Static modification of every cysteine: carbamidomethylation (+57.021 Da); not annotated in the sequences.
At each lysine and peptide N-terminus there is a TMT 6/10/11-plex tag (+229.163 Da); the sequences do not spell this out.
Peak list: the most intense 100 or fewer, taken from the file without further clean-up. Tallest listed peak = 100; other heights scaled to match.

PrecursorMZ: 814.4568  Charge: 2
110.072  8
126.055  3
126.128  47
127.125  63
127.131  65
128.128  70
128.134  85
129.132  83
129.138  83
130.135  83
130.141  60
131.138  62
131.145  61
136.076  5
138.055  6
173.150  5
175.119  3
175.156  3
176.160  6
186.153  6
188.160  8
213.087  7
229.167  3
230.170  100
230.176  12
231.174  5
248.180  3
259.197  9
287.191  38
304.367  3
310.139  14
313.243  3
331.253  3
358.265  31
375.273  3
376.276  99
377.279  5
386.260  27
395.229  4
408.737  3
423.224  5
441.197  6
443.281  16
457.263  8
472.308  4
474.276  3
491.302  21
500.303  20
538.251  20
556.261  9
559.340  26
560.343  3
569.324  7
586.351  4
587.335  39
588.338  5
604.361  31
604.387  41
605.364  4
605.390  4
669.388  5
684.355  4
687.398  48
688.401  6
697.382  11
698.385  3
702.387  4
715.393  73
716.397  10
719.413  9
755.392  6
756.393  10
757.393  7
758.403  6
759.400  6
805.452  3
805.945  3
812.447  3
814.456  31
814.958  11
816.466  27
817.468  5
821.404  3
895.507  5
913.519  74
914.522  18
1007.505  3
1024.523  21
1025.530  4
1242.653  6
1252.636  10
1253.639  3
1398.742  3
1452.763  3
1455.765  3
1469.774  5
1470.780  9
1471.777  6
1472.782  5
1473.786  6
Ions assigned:
376.276 y1 +K
491.302 y2 +D
604.387 y3 +I
719.413 y4 +D
816.466 y5 +P
913.519 y6 +P
457.263 y6 2+
1242.653 y10
287.191 b1 +G
386.260 b2 +V
443.281 b3 +G
500.303 b4 +G
587.335 b5 +S
715.393 b6 +Q
812.447 b7 +P
1024.523 b9 +PD
1252.636 b11 +ID
474.276 y2-NH3
702.387 y4-NH3
895.507 y6-H2O
569.324 b5-H2O
697.382 b6-H2O
1007.505 b9-NH3
259.197 a1
358.265 a2
472.308 a4
559.340 a5
687.398 a6
805.452 precursor-H2O 2+
814.456 precursor 2+
213.087 internal PD
310.139 internal PPD
423.224 internal PPDI
441.197 internal PDID
538.251 internal PPDID
230.170 whole tag
126.128 reporter
127.125 reporter
127.131 reporter
128.128 reporter
128.134 reporter
129.132 reporter
129.138 reporter
130.135 reporter
130.141 reporter
131.138 reporter
131.145 reporter
231.174 whole tag M+1
377.279 y1 M+1
560.343 a5 M+1
588.338 b5 M+1
605.390 y3 M+1
688.401 a6 M+1
698.385 b6-H2O M+1
716.397 b6 M+1
814.958 precursor 2+ M+1
817.468 y5 M+1
914.522 y6 M+1
1025.530 b9 M+1
1253.639 b11 M+1
Sequence: GVGGSQPPDIDK [confident, 99%]
Modifications: only the fixed ones; Molecular formula: C65[13C]8H120N16[15N]2O23; Calculated monoisotopic mass: 1626.8983 Da; Precursor error: +0.5 ppm; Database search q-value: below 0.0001; Taxon: Homo sapiens; Measured neutral mass: 1626.899 Da; Residues the ladder does not order: none

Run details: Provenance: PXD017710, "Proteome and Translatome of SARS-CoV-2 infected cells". In terms of species, the sample is from Homo sapiens. Experimental condition: run type: fraction series; material: cells; fraction: 3. Proteins were cut into peptides with trypsin. Fragment spectra were generated by HCD and measured on Q Exactive HF.